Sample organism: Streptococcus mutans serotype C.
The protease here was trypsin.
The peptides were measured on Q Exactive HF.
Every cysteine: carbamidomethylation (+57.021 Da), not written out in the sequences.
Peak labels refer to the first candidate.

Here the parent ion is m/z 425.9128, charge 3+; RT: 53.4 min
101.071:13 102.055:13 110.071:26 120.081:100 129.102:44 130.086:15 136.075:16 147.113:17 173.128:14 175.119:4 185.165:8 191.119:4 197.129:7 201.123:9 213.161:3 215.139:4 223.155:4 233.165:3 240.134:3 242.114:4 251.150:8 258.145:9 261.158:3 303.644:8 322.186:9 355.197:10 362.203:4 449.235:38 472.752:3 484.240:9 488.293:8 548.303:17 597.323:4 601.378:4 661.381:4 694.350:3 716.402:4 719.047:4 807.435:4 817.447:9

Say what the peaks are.
147.113 → y1 +K
362.203 → y3 +SQ
449.235 → y4 +S
548.303 → y5 +V
661.381 → y6 +L
201.123 → b2 +LS
129.102 → y1-18
130.086 → y1-17
258.145 → y2-17
355.197 → b4-18
597.323 → b6-18
173.128 → a2
101.071 → Q immonium
102.055 → E immonium

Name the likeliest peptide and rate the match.
1. LSATIELVSSQK 0.90

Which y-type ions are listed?
y1, y3, y4, y5 and y6.

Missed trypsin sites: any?
No missed cleavages.

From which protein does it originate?
Phosphoenolpyruvate carboxylase (ppc, Q8DV10), residues 109 to 120.

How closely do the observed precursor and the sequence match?
m/z (calc) = 425.9100; error = +6.6 ppm.